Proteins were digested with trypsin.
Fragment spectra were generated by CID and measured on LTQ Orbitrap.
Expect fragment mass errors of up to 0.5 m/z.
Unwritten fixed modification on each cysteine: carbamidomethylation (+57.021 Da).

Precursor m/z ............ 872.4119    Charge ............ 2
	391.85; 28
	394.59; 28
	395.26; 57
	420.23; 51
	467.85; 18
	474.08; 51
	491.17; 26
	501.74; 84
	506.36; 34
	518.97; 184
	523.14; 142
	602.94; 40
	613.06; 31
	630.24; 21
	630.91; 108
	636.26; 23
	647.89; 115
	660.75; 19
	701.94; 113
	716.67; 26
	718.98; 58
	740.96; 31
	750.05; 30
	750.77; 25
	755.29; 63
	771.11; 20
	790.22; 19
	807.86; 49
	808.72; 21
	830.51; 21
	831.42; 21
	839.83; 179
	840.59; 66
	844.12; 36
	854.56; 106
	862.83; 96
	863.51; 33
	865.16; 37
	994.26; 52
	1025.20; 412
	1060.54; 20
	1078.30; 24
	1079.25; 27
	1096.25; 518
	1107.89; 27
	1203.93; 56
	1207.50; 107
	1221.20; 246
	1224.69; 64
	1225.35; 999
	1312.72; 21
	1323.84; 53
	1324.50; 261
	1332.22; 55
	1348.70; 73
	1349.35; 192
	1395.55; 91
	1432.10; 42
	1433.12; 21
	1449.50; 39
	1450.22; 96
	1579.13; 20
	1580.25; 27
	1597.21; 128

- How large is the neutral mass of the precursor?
  1742.809 Da, which is the difference m/z − 1.00728 multiplied by 2.

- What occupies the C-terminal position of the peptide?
  Residue: lysine (K).

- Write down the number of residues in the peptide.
  A total of 15 residues.

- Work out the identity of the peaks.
    523.14 y4
  636.26 y5 +I
  750.05 y6 +N
  865.16 y7 +D
  1025.20 y8 +C
  1096.25 y9 +A
  1225.35 y10 +E
  613.06 y10++
  1324.50 y11 +V
  1395.55 y12 +A
  755.29 y13++ +N
  518.97 b5
  647.89 b6 +E
  718.98 b7 +A
  994.26 b9 +CD
  1221.20 b11 +NI
  1349.35 b12 +Q
  1450.22 b13 +T
  1597.21 b14 +F
  1078.30 y9-H2O
  1079.25 y9-NH3
  501.74 b5-NH3
  630.24 b6-H2O
  630.91 b6-NH3
  701.94 b7-NH3
  1332.22 b12-NH3
  391.85 a4
  491.17 a5

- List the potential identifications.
  YANAVEACDNIQTFK
Est. probability: 99%